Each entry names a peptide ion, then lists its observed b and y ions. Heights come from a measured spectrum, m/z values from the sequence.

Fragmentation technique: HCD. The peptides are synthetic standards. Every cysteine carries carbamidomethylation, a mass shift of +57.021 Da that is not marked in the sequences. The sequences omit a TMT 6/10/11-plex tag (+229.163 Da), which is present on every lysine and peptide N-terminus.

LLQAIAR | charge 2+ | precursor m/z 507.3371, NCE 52
x=175.1190 | intensity=999 | annotation=y1
x=343.2543 | intensity=829 | annotation=b1
x=456.3383 | intensity=669 | annotation=b2
x=584.3969 | intensity=619 | annotation=b3
x=246.1561 | intensity=160 | annotation=y2
x=655.4340 | intensity=140 | annotation=b4
x=430.2773 | intensity=90 | annotation=y4
x=359.2401 | intensity=60 | annotation=y3
x=671.4199 | intensity=50 | annotation=y6
x=558.3358 | intensity=30 | annotation=y5

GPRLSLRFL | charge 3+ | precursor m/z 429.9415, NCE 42
x=287.1917 | intensity=999 | annotation=b1
x=635.3875 | intensity=529 | annotation=y5
x=370.7345 | intensity=380 | annotation=b5^2+
x=270.6764 | intensity=360 | annotation=b3^2+
x=435.2714 | intensity=300 | annotation=y3
x=748.4716 | intensity=200 | annotation=y6
x=427.2765 | intensity=190 | annotation=b6^2+
x=548.3555 | intensity=150 | annotation=y4
x=279.1703 | intensity=130 | annotation=y2
x=132.1019 | intensity=100 | annotation=y1
x=501.3164 | intensity=70 | annotation=y8^2+
x=327.2184 | intensity=50 | annotation=b4^2+
x=384.2444 | intensity=40 | annotation=b2
x=853.5457 | intensity=40 | annotation=b6
x=740.4617 | intensity=30 | annotation=b5

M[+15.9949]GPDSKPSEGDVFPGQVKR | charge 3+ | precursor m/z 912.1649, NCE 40
x=913.5781 | intensity=999 | annotation=y6
x=1159.7148 | intensity=809 | annotation=y8
x=175.1190 | intensity=509 | annotation=y1
x=580.3611 | intensity=440 | annotation=y8^2+
x=1045.0940 | intensity=440 | annotation=y15^2+
x=1644.8907 | intensity=440 | annotation=y13
x=457.2927 | intensity=390 | annotation=y6^2+
x=1060.6465 | intensity=330 | annotation=y7
x=1331.7633 | intensity=290 | annotation=y10
x=822.9490 | intensity=240 | annotation=y13^2+
x=1179.6445 | intensity=200 | annotation=y18^2+
x=1001.5779 | intensity=170 | annotation=y14^2+
x=530.8269 | intensity=150 | annotation=y7^2+
x=377.2056 | intensity=140 | annotation=b1
x=816.5253 | intensity=130 | annotation=y5
x=646.3068 | intensity=100 | annotation=b4
x=666.3853 | intensity=90 | annotation=y10^2+
x=1274.7418 | intensity=90 | annotation=y9
x=532.3768 | intensity=80 | annotation=y2
x=788.3899 | intensity=80 | annotation=b11^2+
x=1151.1338 | intensity=80 | annotation=y17^2+
x=1547.8379 | intensity=70 | annotation=y12
x=545.8020 | intensity=60 | annotation=b6^2+
x=631.4453 | intensity=60 | annotation=y3
x=1102.6074 | intensity=60 | annotation=y16^2+
x=1460.8059 | intensity=60 | annotation=y11
x=759.5038 | intensity=40 | annotation=y4
x=434.2271 | intensity=30 | annotation=b2
x=730.9066 | intensity=30 | annotation=y11^2+
x=316.2263 | intensity=20 | annotation=y3^2+
x=637.8746 | intensity=20 | annotation=y9^2+
x=733.3388 | intensity=20 | annotation=b5
x=266.6920 | intensity=10 | annotation=y2^2+

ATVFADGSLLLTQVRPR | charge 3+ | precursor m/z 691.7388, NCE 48
x=501.3234 | intensity=999 | annotation=b3
x=648.3918 | intensity=749 | annotation=b4
x=402.2550 | intensity=569 | annotation=b2
x=301.2073 | intensity=340 | annotation=b1
x=272.1717 | intensity=320 | annotation=y2
x=834.4559 | intensity=300 | annotation=b6
x=719.4290 | intensity=260 | annotation=b5
x=978.5094 | intensity=260 | annotation=b8
x=891.4774 | intensity=240 | annotation=b7
x=175.1190 | intensity=210 | annotation=y1
x=620.3802 | intensity=160 | annotation=y11^2+
x=756.4475 | intensity=120 | annotation=y6
x=869.5316 | intensity=80 | annotation=y7
x=435.2694 | intensity=60 | annotation=y7^2+
x=982.6156 | intensity=50 | annotation=y8
x=378.7274 | intensity=40 | annotation=y6^2+
x=527.3412 | intensity=40 | annotation=y4
x=1239.7532 | intensity=40 | annotation=y11

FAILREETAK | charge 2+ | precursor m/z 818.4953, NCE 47
x=448.2757 | intensity=999 | annotation=b2
x=377.2386 | intensity=609 | annotation=b1
x=561.3598 | intensity=569 | annotation=b3
x=674.4438 | intensity=190 | annotation=b4
x=376.2757 | intensity=170 | annotation=y1
x=447.3128 | intensity=70 | annotation=y2
x=548.3605 | intensity=70 | annotation=y3
x=806.4457 | intensity=40 | annotation=y5
x=677.4031 | intensity=30 | annotation=y4
x=830.5450 | intensity=30 | annotation=b5
x=1088.6301 | intensity=30 | annotation=b7
x=959.5876 | intensity=20 | annotation=b6
x=1075.6309 | intensity=10 | annotation=y7
x=1189.6779 | intensity=10 | annotation=b8
x=1260.7150 | intensity=10 | annotation=b9